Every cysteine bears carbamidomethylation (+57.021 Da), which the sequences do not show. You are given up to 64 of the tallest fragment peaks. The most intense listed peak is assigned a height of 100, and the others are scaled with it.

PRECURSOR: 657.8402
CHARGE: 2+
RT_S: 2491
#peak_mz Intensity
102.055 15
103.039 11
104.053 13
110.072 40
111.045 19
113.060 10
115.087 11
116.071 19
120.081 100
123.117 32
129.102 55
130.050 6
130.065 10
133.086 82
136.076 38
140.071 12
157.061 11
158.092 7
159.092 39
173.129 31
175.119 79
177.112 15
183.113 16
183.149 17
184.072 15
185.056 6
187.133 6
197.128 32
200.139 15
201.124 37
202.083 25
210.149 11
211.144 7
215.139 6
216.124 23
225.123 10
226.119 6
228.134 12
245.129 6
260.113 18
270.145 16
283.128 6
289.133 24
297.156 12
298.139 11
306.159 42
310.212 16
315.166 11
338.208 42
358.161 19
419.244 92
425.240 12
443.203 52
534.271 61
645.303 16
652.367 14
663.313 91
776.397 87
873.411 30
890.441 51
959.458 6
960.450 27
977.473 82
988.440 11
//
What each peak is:
175.12: y1+ +R
306.16: y2+ +M
419.24: y3+ +I
534.27: y4+ +D
663.31: y5+ +E
776.40: y6+ +L
890.44: y7+ +N
977.47: y8+ +S
225.12: b2+ +(pyro)-QL
338.21: b3+ +L
425.24: b4+ +S
652.37: b6+ +NL
158.09: y1-NH3+
289.13: y2-NH3+
645.30: y5-H2O+
873.41: y7-NH3+
959.46: y8-H2O+
960.45: y8-NH3+
197.13: a2+
310.21: a3+
173.13: internal LS-CO
183.11: internal LS-H2O
184.07: internal SN-H2O
200.14: internal NL-CO
201.12: internal LS
202.08: internal SN
228.13: internal NL
297.16: internal LSN-H2O
315.17: internal LSN
358.16: internal LED
102.06: immonium E
104.05: immonium M
Best match: (pyro)-QLLSNLEDIMR (confidence 0.99)
Formula: C56H95N15O19S; Monoisotopic mass: 1313.6649 Da; Matched intensity: 60%; Protein's organism: Homo sapiens; Order not fixed by the main ion series: Q1-L2

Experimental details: Origin (species): Homo sapiens. Experimental condition: strain: EBV-transformed B-lymphoblastoid cell line; material: cells; medium: RPMI with 10% fetal calf serum; extract: HLA-DQ bound peptides, anti-DQ affinity purification and acid elution; method: nano-LC C18, Q Exactive data-dependent acquisition, positive mode. These are HCD spectra.